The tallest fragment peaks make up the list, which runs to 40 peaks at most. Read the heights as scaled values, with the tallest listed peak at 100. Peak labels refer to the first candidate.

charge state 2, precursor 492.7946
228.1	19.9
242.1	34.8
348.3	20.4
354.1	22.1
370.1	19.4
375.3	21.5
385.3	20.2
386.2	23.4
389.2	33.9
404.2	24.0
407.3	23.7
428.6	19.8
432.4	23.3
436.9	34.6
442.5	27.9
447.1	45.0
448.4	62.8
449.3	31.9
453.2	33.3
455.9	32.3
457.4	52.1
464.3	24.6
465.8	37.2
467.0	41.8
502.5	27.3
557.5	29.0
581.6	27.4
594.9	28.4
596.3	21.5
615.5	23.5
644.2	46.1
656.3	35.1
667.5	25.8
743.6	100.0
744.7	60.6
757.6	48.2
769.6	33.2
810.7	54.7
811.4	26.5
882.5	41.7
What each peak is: y3 (389.2), y5 (615.5), y6 (743.6), b2 (242.1), b3 (370.1), b5 (596.3), b6 (667.5), y6 M+1 (744.7)
Rank 1: LKKPEAEK[+42.0106]
Confidence in the match: probable
Modified residues: acetylation on K8; Formula: C44H77N11O14; Monoisotopic mass: 983.5651 Da; Error: +9.6 ppm; Order taken from the database: L1-K2, P4-E5, E7-K8

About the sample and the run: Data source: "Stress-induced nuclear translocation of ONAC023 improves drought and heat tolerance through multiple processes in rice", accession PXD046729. Sample source (organism): Oryza sativa. Recorded for this sample: strain: Zhonghua 11 (japonica); material: seedlings; extract: anti-FLAG immunoprecipitation, in-gel trypsin digest. The mass spectrometer was LTQ Orbitrap Velos. MS2 resolution: low (0.5 m/z tolerance).